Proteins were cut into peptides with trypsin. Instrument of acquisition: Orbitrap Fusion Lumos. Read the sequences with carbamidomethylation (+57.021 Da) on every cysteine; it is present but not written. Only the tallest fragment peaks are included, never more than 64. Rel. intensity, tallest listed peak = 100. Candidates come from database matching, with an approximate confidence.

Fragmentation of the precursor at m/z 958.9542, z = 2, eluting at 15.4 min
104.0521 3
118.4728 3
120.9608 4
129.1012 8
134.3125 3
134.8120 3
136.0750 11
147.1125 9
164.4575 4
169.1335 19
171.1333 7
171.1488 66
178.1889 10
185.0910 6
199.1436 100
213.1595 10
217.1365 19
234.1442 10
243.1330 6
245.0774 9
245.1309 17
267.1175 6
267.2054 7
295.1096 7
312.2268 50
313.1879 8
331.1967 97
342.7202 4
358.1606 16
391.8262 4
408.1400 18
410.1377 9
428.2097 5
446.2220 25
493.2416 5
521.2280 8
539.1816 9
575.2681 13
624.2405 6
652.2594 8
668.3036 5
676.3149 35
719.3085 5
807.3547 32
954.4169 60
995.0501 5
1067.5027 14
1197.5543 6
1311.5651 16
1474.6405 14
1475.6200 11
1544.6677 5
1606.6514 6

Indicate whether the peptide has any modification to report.
No reportable modification.

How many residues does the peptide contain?
16 amino acid residues.

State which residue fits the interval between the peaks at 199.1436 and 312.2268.
Gap 113.0832: leucine or isoleucine (L/I), residue mass 113.0841.

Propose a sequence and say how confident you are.
VVLMYDEIFMTEDPSK
Estimated probability: 99%

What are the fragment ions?
m/z 199.1436: b2+
m/z 331.1967: y3+
m/z 171.1488: a2+
m/z 954.4169: y8+
m/z 312.2268: b3+
m/z 676.3149: y6+
m/z 807.3547: y7+
m/z 446.2220: y4+
m/z 217.1365: internal-LM-CO
m/z 408.1400: internal-YDE
m/z 245.1309: internal-LM
m/z 358.1606: internal-DEI
m/z 1311.5651: y11+
m/z 1474.6405: y12+
m/z 1067.5027: y9+
m/z 575.2681: y5+
m/z 136.0750: imm Y
m/z 213.1595: internal-VL
m/z 234.1442: y2+
m/z 245.0774: internal-DE
m/z 539.1816: internal-MYDE
m/z 410.1377: internal-MYD
m/z 147.1125: y1+
m/z 313.1879: y3-H2O+
m/z 129.1012: y1-H2O+
m/z 295.1096: internal-MY
m/z 185.0910: internal-PS
m/z 243.1330: internal-EI
m/z 267.1175: internal-MY-CO
m/z 428.2097: y4-H2O+
m/z 104.0521: imm M

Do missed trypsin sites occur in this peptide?
None were missed.